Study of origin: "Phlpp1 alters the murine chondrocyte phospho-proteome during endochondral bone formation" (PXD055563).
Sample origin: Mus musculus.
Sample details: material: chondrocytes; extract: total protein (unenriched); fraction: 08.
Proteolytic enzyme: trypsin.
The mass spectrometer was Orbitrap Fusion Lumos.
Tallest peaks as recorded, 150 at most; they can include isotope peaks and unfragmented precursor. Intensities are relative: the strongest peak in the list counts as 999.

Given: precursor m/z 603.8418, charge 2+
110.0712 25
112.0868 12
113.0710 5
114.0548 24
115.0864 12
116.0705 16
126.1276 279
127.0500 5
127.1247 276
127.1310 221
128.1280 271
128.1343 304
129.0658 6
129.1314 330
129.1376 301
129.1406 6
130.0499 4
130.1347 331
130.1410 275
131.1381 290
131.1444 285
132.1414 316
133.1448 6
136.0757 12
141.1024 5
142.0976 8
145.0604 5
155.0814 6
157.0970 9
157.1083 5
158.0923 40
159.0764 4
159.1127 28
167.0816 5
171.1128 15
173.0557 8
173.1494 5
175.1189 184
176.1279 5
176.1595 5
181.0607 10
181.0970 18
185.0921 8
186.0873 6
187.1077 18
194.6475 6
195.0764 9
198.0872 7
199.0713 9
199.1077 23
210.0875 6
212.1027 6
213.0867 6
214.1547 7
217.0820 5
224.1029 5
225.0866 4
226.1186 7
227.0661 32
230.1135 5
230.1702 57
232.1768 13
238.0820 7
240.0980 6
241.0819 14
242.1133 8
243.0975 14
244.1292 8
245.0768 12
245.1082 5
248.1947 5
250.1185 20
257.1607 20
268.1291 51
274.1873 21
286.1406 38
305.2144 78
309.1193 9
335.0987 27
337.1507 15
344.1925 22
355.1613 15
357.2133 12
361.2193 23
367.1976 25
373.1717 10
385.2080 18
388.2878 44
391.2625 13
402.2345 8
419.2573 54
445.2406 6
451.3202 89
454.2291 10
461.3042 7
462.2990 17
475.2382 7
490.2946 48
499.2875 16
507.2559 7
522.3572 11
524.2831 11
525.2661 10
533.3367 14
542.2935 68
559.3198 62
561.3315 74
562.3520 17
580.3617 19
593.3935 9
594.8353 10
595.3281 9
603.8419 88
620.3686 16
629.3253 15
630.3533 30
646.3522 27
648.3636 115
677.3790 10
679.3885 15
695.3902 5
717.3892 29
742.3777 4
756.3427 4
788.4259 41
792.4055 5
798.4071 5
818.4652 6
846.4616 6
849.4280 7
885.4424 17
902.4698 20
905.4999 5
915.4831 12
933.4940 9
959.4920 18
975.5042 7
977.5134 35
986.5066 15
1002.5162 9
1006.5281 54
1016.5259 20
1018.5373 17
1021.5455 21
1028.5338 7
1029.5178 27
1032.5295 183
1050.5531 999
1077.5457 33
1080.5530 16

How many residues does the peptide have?
Residue count: 9.

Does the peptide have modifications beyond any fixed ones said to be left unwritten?
Yes. To be listed: a TMTpro tag on the N-terminus.

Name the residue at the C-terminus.
R = arginine.

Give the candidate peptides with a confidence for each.
1. (tmtpro)-NAASPTSVR (firm, 99%)

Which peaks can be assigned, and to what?
112.0868: imm(R-NH3) | 126.1276: reporter | 127.1247: reporter | 127.1310: reporter | 128.1280: reporter | 128.1343: reporter | 129.1314: reporter | 129.1376: reporter | 129.1406: reporter | 130.1347: reporter | 130.1410: reporter | 131.1381: reporter | 131.1444: reporter | 132.1414: reporter | 133.1448: reporter | 157.1083: y1-H2O | 158.0923: y1-NH3 | 175.1189: y1 | 212.1027: int(AAS-H2O) | 230.1135: int(AAS) | 257.1607: y2-NH3 | 268.1291: int(SPT-H2O) | 274.1873: y2 | 286.1406: int(SPT) | 305.2144: tag ion | 344.1925: y3-NH3 | 361.2193: y3 | 373.1717: int(SPTS) | 385.2080: int(PTSV) | 391.2625: a1 | 419.2573: b1 | 445.2406: y4-NH3 | 462.2990: a2 | 490.2946: b2 | 533.3367: a3 | 542.2935: y5-NH3 | 559.3198: y5 | 561.3315: b3 | 594.8353: precursor-H2O^2 | 595.3281: precursor-NH3^2 | 603.8419: precursor^2 | 620.3686: a4 | 629.3253: y6-NH3 | 630.3533: b4-H2O | 646.3522: y6 | 648.3636: b4 | 717.3892: y7 | 788.4259: y8 | 818.4652: a6 | 846.4616: b6 | 905.4999: a7 | 915.4831: b7-H2O | 933.4940: b7

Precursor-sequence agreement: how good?
Taking 603.8417 as the calculated m/z, the error equals +0.1 ppm.